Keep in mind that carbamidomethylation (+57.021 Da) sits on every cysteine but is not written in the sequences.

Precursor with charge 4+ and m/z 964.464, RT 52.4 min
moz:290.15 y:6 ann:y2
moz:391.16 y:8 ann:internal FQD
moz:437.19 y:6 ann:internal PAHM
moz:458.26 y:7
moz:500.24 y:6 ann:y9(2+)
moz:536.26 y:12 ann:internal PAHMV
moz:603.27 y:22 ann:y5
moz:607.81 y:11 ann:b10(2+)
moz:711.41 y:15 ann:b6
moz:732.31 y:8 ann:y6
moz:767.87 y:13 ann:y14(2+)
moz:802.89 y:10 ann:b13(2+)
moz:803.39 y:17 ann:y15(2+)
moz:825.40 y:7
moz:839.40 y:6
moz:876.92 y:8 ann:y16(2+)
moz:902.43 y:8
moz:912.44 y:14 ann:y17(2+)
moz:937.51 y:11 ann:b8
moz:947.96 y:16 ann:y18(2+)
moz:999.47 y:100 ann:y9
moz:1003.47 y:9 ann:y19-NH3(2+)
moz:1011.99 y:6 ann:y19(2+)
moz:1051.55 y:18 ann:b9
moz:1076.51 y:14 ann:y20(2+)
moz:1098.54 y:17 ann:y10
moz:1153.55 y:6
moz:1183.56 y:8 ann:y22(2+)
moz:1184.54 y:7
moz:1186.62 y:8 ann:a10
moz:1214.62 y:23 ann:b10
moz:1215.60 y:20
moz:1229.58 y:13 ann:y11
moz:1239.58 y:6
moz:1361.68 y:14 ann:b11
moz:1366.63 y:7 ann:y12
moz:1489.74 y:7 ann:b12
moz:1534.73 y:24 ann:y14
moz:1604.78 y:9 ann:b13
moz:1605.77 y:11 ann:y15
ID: LVLDRNPENYFQDVEQAAFAPAHMVPGIEPSEDR
Reliability: 99%
Calculated monoisotopic mass: 3853.8370 Da
Source protein: Peroxisomal catalase (Q9XZD5)
Species: Toxoplasma gondii
Observed mass: 3853.827 Da

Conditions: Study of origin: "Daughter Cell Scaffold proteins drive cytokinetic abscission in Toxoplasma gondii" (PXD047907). The analysed material came from Toxoplasma gondii GT1. Experimental condition: material: tachyzoites. Proteins were cut into peptides with trypsin. MS/MS acquired on Q Exactive.